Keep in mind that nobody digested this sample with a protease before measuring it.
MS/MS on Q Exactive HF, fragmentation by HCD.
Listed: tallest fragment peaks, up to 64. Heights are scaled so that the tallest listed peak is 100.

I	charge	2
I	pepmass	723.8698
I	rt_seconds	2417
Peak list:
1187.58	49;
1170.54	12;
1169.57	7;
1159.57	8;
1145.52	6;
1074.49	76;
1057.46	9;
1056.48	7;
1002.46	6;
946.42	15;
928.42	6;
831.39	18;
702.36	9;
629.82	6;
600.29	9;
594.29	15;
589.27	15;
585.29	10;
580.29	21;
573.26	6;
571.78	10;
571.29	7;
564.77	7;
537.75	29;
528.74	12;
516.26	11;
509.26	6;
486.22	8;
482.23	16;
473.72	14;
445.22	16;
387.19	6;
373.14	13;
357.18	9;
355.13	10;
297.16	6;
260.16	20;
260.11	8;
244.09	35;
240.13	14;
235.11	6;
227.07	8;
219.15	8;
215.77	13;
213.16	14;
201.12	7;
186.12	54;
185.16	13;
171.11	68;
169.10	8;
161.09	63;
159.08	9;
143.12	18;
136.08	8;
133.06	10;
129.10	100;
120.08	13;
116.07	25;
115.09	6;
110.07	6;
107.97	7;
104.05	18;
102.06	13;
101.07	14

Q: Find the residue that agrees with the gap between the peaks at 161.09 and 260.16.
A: Spacing 99.07 -> valine (V), residue mass 99.07.

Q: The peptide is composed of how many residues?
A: 14 amino acid residues.

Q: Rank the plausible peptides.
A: GKMQGSLEDQIVAA
Assignment confidence: 99%

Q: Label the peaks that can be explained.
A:
101.07 imm Q
102.06 imm E
104.05 imm M
143.12 internal VA-28
161.09 y2
169.10 b2-17
171.11 internal VA
185.16 internal IV-28
186.12 b2
201.12 internal SL
213.16 internal IV
244.09 internal DQ
260.11 internal MQ
260.16 y3
355.13 internal EDQ-18
357.18 internal DQI
373.14 internal EDQ
387.19 internal GSLE
445.22 b4
473.72 b9^2+
486.22 internal LEDQ
528.74 b10-18^2+
537.75 b10^2+
585.29 b11-18^2+
589.27 b6
594.29 b11^2+
702.36 b7
831.39 b8
928.42 b9-18
946.42 b9
1056.48 b10-18
1057.46 b10-17
1074.49 b10
1159.57 a11
1169.57 b11-18
1170.54 b11-17
1187.58 b11

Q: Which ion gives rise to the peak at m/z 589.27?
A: m/z 589.27 is labelled b6, which refers to the first 6 residues (GKMQGS), charge 1+.

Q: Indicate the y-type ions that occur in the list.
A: y2 and y3.

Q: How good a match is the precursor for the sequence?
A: The m/z calculates to 723.8665, so the error is +4.6 ppm.

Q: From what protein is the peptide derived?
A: Fast skeletal muscle myosin heavy chain isoform 1 (G0YU48), residues 212 to 225; number of other genes with the same peptide: 3.